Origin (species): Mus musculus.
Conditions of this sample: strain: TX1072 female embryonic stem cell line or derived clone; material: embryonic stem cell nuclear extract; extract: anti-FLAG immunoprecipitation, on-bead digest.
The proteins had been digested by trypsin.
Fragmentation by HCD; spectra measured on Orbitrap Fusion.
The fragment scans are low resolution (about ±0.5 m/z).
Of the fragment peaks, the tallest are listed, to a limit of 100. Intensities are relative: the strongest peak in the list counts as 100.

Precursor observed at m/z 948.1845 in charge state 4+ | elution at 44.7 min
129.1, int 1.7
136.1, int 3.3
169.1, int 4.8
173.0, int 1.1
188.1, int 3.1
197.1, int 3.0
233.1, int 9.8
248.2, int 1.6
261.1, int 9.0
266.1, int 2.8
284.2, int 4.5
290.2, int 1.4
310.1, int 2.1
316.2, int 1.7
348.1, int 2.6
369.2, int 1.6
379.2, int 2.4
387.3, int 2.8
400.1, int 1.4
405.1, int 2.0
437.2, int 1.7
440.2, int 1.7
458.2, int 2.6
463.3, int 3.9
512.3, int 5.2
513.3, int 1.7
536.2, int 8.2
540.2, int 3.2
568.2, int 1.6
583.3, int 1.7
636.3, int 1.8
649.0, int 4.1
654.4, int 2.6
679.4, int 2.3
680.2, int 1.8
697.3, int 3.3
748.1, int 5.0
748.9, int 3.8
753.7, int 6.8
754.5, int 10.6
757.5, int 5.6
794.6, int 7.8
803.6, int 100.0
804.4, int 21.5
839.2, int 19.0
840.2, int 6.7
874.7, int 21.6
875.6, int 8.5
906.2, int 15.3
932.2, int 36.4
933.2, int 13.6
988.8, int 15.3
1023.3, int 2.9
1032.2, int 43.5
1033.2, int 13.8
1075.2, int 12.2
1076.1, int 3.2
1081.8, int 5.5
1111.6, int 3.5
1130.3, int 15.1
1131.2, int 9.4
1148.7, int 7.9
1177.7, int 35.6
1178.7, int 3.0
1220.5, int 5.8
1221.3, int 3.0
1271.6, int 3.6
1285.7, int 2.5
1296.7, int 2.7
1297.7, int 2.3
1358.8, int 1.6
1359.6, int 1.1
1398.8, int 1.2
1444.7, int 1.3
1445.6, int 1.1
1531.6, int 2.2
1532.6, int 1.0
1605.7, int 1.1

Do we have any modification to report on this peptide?
No modification to report.

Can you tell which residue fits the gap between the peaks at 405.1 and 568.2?
The residue matching the gap of 163.1 is tyrosine (Y), residue mass 163.1.

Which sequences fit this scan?
- MESGYESSERNSSSPVSLDAAPPDSVNVYRDQSTK	near certain

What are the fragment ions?
136.1 (imm. Y), 233.1 (a_2), 261.1 (b_2), 348.1 (b_3), 387.3 (b_4-H2O), 405.1 (b_4), 463.3 (y_4), 540.2 (a_5), 568.2 (b_5), 649.0 (y_11++), 697.3 (b_6), 803.6 (y_14++), 839.2 (y_15++), 874.7 (y_16++), 932.2 (y_17++), 988.8 (y_18++), 1032.2 (y_19++), 1075.2 (y_30+++), 1081.8 (y_20++), 1130.3 (y_21++), 1220.5 (y_34+++), 1296.7 (y_11), 1297.7 (y_11 13C), 1531.6 (b_14), 1532.6 (b_14 13C)

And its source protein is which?
Ubiquitin carboxyl-terminal hydrolase 54 (Usp54, Q8BL06), residues 600 to 634.

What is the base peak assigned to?
m/z: 803.6 | Ion: y_14++ | Description: the last 14 residues (PPDSVNVYRDQSTK), charge 2+

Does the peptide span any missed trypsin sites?
Missed after R10 and R30; count 2.

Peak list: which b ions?
b2, b3, b4, b5, b6 and b14.